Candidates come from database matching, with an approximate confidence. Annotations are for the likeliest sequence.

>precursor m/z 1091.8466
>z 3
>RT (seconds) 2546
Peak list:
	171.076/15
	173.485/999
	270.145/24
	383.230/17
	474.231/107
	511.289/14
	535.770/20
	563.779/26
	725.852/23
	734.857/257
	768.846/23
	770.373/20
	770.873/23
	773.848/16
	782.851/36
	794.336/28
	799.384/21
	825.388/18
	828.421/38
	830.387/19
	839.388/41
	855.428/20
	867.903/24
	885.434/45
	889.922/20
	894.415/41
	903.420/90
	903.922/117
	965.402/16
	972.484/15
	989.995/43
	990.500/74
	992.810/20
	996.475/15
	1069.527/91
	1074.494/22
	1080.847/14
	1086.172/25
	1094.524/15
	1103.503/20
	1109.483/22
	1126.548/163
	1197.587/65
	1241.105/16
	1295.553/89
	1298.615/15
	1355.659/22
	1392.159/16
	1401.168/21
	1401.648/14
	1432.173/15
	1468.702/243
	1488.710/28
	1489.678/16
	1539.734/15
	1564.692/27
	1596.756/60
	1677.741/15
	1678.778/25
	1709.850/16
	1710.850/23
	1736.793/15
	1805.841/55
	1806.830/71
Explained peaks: 474.231: y4+; 828.421: y8+; 885.434: y9+; 972.484: y10+; 1069.527: y11+; 1126.548: y12+; 563.779: y12++; 1197.587: y13+; 1298.615: y14+; 1355.659: y15+; 1468.702: y16+; 734.857: y16++; 1539.734: y17+; 770.373: y17++; 1596.756: y18+; 1709.850: y19+; 855.428: y19++; 989.995: y22++; 171.076: b2+; 1109.483: b12+; 1295.553: b14+; 1564.692: b17+; 782.851: b17++; 839.388: b18++; 867.903: b19++; 1805.841: b20+; 903.420: b20++; 1074.494: b24++; 725.852: y16-H2O++; 773.848: b17-H2O++; 830.387: b18-H2O++; 894.415: b20-H2O++; 1392.159: b32-NH3++; 1086.172: precursor-NH3+++; 270.145: internal P[+15.9949]GV; 383.230: internal P[+15.9949]GVL; 511.289: internal P[+15.9949]GVLGA; 770.873: y17++ iso1; 903.922: b20++ iso1; 990.500: y22++ iso1; 1710.850: y19+ iso1; 1806.830: b20+ iso1
Top candidate: GP[+15.9949]SGP[+15.9949]P[+15.9949]GPDGNKGEP[+15.9949]GVLGAP[+15.9949]GTAGPSGPSGLP[+15.9949]GER
Match probability: 0.20
Alternatives: GP[+15.9949]SGPP[+15.9949]GP[+15.9949]DGNKGEP[+15.9949]GVLGAP[+15.9949]GTAGPSGPSGLP[+15.9949]GER (confidence 0.20)
The doubt is over which residue is modified.
Observed mass: 3272.518 Da

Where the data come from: This one is from Sus scrofa. Sample conditions: material: vocal fold; treatment: native (not decellularized). The protease used was trypsin. Which instrument? Orbitrap Fusion.